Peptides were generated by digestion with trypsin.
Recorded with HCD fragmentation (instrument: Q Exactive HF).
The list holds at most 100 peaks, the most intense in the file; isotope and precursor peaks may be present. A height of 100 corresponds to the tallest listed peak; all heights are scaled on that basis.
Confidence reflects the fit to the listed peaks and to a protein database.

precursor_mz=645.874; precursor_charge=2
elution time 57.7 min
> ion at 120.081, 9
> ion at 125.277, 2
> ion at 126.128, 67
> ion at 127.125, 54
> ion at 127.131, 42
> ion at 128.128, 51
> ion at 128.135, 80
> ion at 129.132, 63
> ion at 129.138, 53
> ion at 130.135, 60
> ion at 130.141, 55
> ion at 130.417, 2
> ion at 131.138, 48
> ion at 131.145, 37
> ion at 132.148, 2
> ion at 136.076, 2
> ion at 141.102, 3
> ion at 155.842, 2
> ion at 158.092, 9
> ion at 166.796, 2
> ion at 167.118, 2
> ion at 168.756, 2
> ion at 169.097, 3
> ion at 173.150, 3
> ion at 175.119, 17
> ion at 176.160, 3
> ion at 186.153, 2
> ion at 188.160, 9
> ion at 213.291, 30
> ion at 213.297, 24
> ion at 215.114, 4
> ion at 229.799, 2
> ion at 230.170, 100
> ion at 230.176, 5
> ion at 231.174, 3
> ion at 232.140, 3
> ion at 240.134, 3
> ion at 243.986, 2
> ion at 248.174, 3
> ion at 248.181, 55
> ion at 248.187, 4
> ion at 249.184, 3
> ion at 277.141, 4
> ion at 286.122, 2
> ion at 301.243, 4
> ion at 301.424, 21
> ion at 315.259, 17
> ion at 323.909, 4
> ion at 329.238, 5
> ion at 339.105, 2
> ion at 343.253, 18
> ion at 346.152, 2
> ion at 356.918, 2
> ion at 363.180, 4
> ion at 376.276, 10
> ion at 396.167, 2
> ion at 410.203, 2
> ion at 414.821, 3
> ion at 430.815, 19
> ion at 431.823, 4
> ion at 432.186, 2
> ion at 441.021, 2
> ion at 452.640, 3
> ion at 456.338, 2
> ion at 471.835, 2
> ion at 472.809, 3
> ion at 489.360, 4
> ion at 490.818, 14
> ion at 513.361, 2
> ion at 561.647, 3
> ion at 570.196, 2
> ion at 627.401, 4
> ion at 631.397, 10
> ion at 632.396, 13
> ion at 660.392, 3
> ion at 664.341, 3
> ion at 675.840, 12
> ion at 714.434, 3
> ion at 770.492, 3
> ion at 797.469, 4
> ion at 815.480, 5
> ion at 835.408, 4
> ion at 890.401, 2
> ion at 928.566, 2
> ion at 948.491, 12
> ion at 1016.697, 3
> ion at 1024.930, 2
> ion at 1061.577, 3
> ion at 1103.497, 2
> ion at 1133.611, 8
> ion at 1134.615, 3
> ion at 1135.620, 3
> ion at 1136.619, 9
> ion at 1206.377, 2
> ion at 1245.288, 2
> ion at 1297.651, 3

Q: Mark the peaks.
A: 175.119 [y1], 232.140 [y2], 363.180 [y3], 664.341 [y6], 835.408 [y8], 948.491 [y9], 343.253 [b1], 456.338 [b2], 513.361 [b3], 627.401 [b4], 714.434 [b5], 815.480 [b6], 928.566 [b7], 158.092 [y1-NH3], 215.114 [y2-NH3], 346.152 [y3-NH3], 797.469 [b6-H2O], 315.259 [a1], 230.170 [tag ion], 126.128 [tag reporter], 127.125 [tag reporter], 127.131 [tag reporter], 128.128 [tag reporter], 128.135 [tag reporter], 129.132 [tag reporter], 129.138 [tag reporter], 130.135 [tag reporter], 130.141 [tag reporter], 131.138 [tag reporter], 131.145 [tag reporter], 132.148 [tag reporter isotope], 231.174 [tag ion isotope]

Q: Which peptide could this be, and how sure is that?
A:
1. [+229.1629]-ILGNSTLMGR 99%

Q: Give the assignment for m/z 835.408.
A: m/z: 835.408 | Ion: y8 | Description: the last 8 residues (GNSTLMGR), charge 1+

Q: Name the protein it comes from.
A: RIMS-binding protein 2 (Rimbp2, Q80U40), residues 804 to 813.

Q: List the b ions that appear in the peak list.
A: b1, b2, b3, b4, b5, b6 and b7.

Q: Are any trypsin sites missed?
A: No site was missed.